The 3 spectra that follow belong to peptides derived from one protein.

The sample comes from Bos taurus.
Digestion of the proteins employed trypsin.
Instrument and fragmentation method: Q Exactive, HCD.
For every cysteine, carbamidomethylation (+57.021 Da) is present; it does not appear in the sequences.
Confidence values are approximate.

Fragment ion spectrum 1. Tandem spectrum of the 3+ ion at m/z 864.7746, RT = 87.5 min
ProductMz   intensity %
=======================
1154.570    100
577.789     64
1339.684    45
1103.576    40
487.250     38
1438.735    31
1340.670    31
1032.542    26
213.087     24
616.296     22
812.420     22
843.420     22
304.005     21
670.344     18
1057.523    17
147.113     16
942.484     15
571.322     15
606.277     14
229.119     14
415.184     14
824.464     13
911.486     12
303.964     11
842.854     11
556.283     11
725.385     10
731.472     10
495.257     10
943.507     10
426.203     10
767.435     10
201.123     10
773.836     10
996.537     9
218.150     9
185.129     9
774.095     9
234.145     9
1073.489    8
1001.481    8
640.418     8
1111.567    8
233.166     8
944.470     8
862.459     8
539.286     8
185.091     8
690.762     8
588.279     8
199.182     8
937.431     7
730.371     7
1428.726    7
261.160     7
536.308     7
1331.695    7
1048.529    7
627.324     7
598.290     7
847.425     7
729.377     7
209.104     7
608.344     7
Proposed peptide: ADIDISGPKVDIDVPDVNIEGPDAK - 99%
Assigned peaks: 1154.570 is y11 | 577.789 is y11²⁺ | 1339.684 is b13 | 487.250 is y5 | 1438.735 is b14 | 213.087 is internal PD | 616.296 is y6 | 843.420 is y8 | 670.344 is b13²⁺ | 1057.523 is y10 | 147.113 is y1 | 942.484 is y9 | 229.119 is internal DI | 415.184 is b4 | 556.283 is b11²⁺ | 201.123 is y2-NH3 | 996.537 is b10 | 218.150 is y2 | 1111.567 is b11 | 539.286 is internal PDVNI | 185.091 is internal PD-CO | 627.324 is y12²⁺ | 598.290 is y6-H2O | 729.377 is y7

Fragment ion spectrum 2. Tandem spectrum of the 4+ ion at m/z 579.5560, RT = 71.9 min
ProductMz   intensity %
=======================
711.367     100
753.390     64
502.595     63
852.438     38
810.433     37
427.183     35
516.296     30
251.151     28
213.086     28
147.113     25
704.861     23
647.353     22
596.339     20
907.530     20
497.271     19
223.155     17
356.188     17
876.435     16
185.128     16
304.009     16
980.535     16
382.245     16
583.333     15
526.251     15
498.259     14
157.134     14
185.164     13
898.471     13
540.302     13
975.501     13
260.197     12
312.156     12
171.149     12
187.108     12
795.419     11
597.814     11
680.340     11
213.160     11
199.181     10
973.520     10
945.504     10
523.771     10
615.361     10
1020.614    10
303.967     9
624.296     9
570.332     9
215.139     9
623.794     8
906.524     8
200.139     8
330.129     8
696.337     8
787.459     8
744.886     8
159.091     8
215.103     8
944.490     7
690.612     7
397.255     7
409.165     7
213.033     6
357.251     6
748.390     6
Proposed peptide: GPKVDVDVPDVDVKGPDWHLK - 99%
Assigned peaks: 711.367 is b7 | 753.390 is y13²⁺ | 502.595 is y13³⁺ | 852.438 is y7 | 810.433 is b8 | 427.183 is internal DVPD | 251.151 is internal HL | 213.086 is internal PD | 147.113 is y1 | 704.861 is y12²⁺ | 647.353 is y11²⁺ | 596.339 is b6 | 497.271 is b5 | 223.155 is internal HL-CO | 356.188 is b7²⁺ | 980.535 is y8 | 382.245 is b4 | 583.333 is y4 | 526.251 is internal PDVDV | 540.302 is y9²⁺ | 260.197 is y2 | 312.156 is internal DVP | 187.108 is internal VD-CO | 795.419 is y6 | 597.814 is y10²⁺ | 330.129 is internal DVD | 159.091 is imm(W) | 215.103 is internal VD | 397.255 is y3

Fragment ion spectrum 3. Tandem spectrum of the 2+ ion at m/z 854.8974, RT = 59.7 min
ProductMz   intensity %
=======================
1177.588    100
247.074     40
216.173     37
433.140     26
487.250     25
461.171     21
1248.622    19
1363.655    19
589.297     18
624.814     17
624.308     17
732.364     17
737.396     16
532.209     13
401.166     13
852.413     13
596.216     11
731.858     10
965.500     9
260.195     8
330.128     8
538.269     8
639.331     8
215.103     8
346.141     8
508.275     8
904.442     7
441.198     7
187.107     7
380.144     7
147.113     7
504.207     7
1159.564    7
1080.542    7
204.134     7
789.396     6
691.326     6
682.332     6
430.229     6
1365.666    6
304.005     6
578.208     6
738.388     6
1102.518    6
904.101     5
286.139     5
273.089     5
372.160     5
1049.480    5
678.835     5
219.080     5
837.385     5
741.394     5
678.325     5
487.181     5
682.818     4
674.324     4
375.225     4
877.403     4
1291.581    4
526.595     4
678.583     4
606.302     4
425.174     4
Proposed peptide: MDVDAPDIDIHGPEGK - 99%
Assigned peaks: 1177.588 is y11 | 247.074 is b2 | 487.250 is y5 | 461.171 is b4 | 1248.622 is y12 | 1363.655 is y13 | 589.297 is y11²⁺ | 624.814 is y12²⁺ | 624.308 is y6 | 732.364 is y14²⁺+i | 737.396 is y7 | 532.209 is b5 | 401.166 is internal DVDA | 852.413 is y8 | 731.858 is y14²⁺ | 965.500 is y9 | 330.128 is internal DVD | 215.103 is internal DV | 346.141 is b3 | 441.198 is internal PDID | 187.107 is y2-NH3 | 147.113 is y1 | 1159.564 is y11-H2O | 1080.542 is y10 | 204.134 is y2 | 682.332 is y13²⁺ | 430.229 is y4 | 286.139 is internal VDA | 219.080 is a2 | 606.302 is y6-H2O

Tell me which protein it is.
AHNAK nucleoprotein (AHNAK, A0A3Q1NE82).